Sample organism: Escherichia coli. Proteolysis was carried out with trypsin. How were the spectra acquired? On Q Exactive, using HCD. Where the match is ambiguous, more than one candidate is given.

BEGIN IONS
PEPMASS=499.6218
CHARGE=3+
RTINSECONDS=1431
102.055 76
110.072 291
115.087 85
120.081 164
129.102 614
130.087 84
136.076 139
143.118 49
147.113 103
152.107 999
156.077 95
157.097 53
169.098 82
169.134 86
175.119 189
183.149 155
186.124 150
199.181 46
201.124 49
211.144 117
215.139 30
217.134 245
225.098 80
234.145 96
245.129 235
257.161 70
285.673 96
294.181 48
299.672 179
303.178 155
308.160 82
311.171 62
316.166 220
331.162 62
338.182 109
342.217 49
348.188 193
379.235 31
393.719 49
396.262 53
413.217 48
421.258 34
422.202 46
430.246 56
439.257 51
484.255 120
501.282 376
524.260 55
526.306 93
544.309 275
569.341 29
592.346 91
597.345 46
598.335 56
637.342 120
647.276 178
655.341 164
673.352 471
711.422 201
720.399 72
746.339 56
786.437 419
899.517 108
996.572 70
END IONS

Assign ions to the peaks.
imm. E	102.055
imm. F	120.081
y1-H2O	129.102
y1-NH3	130.087
y1	147.113
b2-NH3	169.098
internal PL-CO	183.149
b2	186.124
internal PL	211.144
internal PF-CO	217.134
y2	234.145
internal PF	245.129
b6++	299.672
internal K[+68.0262]N	311.171
internal PFA	316.166
y3-NH3	331.162
y3	348.188
y6++	393.719
b4-NH3	413.217
b4	430.246
internal LEK[+68.0262]	439.257
b5-NH3	484.255
b5	501.282
internal PFAPL	526.306
y4	544.309
b6	598.335
y5-H2O	655.341
y5	673.352
b7	711.422
y6	786.437
y7	899.517
y8	996.572

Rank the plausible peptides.
GKPFAPLLEK[+68.0262]NSK
Chance of being right: 99%

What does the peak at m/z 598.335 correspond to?
mz=598.335; ion=b6; description=the first 6 residues (GKPFAP), charge 1+

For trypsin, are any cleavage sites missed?
No, none.

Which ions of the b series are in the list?
b2, b4, b5, b6 and b7.